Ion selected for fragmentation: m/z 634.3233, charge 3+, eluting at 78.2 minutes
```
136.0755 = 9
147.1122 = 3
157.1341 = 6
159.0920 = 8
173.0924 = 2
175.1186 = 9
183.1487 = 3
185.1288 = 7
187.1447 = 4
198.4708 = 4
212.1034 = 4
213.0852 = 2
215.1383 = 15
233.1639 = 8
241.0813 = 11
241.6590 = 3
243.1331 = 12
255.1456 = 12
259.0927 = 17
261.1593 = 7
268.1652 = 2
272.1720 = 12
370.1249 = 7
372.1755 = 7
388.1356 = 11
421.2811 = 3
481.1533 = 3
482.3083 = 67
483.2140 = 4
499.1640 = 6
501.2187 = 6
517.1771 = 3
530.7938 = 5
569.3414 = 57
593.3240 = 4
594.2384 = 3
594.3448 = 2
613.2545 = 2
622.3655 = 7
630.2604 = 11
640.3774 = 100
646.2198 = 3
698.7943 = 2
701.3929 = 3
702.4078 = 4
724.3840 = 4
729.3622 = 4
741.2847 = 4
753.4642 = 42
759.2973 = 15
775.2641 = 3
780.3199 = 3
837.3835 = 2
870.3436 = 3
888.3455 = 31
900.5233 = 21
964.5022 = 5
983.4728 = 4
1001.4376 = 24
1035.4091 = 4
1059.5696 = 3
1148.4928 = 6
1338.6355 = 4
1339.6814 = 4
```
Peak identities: y1 = 175.1186 | y2 = 272.1720 | y4 = 482.3083 | y4 2+ = 241.6590 | y5 = 569.3414 | y6 = 640.3774 | y7 = 753.4642 | y8 = 900.5233 | b2 = 243.1331 | b3 = 372.1755 | b4 = 501.2187 | b5 = 630.2604 | b6 = 759.2973 | b7 = 888.3455 | b8 = 1001.4376 | b9 = 1148.4928 | y2-NH3 = 255.1456 | y6-H2O = 622.3655 | b4-H2O = 483.2140 | b6-H2O = 741.2847 | b7-H2O = 870.3436 | a2 = 215.1383 | internal LA-CO = 157.1341 | internal LA = 185.1288 | internal LF-CO = 233.1639 | internal EE-H2O = 241.0813 | internal EE = 259.0927 | internal LF = 261.1593 | internal EEE-H2O = 370.1249 | internal EEE = 388.1356 | internal EEEE = 517.1771
Best match: IEEEEEELFLASPLPR [very strong, 99%]
Modifications: none
Mass error: +0.8 ppm
Bond coverage: 13 of 15
Protein: PH domain-containing protein (SMACR_02149, A0A8S8ZXJ6)
Organism: Sordaria macrospora
Precursor neutral mass: 1899.948 Da
Order not fixed by the main ion series: I1-E2, P13-L14

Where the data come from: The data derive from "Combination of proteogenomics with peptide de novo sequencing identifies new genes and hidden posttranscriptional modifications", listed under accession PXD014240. The sample material stems from Sordaria macrospora. Experimental condition: strain: R19027 (wild type); genotype: wild type; genome: PRJNA391581; material: mycelium; time: 7 days; medium: BMM liquid medium; method: trypsin digestion, pH 8. Cleavage enzyme: trypsin.